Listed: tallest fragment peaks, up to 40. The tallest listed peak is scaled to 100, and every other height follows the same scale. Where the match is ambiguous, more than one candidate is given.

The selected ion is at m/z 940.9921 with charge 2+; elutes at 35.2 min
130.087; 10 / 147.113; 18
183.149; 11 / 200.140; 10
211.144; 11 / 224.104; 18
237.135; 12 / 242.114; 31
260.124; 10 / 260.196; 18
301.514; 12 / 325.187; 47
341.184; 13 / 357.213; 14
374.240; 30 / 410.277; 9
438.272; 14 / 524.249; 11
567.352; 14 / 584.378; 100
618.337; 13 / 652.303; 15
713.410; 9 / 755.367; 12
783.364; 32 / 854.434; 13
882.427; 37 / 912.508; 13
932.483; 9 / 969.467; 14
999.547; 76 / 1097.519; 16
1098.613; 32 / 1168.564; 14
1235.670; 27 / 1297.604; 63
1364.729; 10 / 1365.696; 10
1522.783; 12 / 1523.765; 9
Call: GTTVSAEHVSGAAEPLNLK (confidence 99%)
Mods: none; Elemental formula: C80H133N23O29; Calculated mass: 1879.9640 Da; Explained intensity: 89%; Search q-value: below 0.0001; Source protein: GuaB3 family IMP dehydrogenase-related protein (OGH68_21810, A0ABY6ID05); Taxon: Streptomyces peucetius; Neutral mass: 1879.970 Da
Peak labels: 130.087 -> y1-NH3, 147.113 -> y1, 183.149 -> int PL-CO, 211.144 -> int PL, 237.135 -> int HV, 242.114 -> b3-H2O, 260.124 -> b3, 260.196 -> y2, 325.187 -> int PLN, 341.184 -> b4-H2O, 357.213 -> y3-NH3, 374.240 -> y3, 438.272 -> int PLNL, 567.352 -> y5-NH3, 584.378 -> y5, 618.337 -> y12²⁺, 713.410 -> y6, 755.367 -> a8, 783.364 -> b8, 854.434 -> a9, 882.427 -> b9, 912.508 -> y9, 932.483 -> p-NH3²⁺, 969.467 -> b10, 999.547 -> y10, 1097.519 -> b12, 1098.613 -> y11, 1168.564 -> b13, 1235.670 -> y12, 1297.604 -> b14, 1364.729 -> y13, 1522.783 -> y15

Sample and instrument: Organism(s): Streptomyces peucetius subsp. caesius. Protein cleavage by trypsin. Acquisition details: instrument Q Exactive HF, fragmentation HCD.